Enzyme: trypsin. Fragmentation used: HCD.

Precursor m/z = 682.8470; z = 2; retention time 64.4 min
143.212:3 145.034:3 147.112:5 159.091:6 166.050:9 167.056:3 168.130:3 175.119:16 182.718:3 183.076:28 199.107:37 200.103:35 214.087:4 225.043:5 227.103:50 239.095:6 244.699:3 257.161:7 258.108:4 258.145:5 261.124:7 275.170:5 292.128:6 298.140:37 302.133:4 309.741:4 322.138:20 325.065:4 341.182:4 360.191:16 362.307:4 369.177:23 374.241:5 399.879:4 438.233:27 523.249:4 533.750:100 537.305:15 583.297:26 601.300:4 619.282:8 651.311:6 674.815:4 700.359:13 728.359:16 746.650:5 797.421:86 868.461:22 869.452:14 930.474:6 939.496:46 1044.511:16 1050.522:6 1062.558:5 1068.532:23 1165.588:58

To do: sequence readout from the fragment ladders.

The precursor is at m/z 682.8470, its charge is 2+, and its neutral mass is 1363.679 Da.

y ions: C-terminus first, starting mass water plus a proton (19.018):
y1 147.112: +128.094 = K
y2 275.170: +128.058 = Q
y3 438.233: +163.063 = Y
y4 537.305: +99.072 = V
y5 700.359: +163.054 = Y
y6 797.421: +97.062 = P
y7 868.461: +71.040 = A
y8 939.496: +71.035 = A
y9 1068.532: +129.036 = E
y10 1165.588: +97.056 = P
MH+ exceeds the last y ion by 199.10, corresponding to maybe A + Q; order not shown

These singly charged ions give only part of the sequence: <gap 199.10>PEAAPYVYQK.

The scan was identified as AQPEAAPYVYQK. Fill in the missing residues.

Gap 199.10 -> AQ (199.096)
The peptide's calculated mass is 1363.677 Da.

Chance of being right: 99%
Identified fragments: y1 147.112; b2-NH3 183.076; internal PE-CO 199.107; b2 200.103; internal PE 227.103; y2-H2O 257.161; y2-NH3 258.145; internal PY 261.124; y2 275.170; internal YQ 292.128; internal PEA 298.140; internal PYV 360.191; internal PEAA 369.177; y3 438.233; y4 537.305; y10(2+) 583.297; internal PYVYQ 651.311; y5 700.359; y6 797.421; y7 868.461; y8 939.496; y9-H2O 1050.522; y9 1068.532; y10 1165.588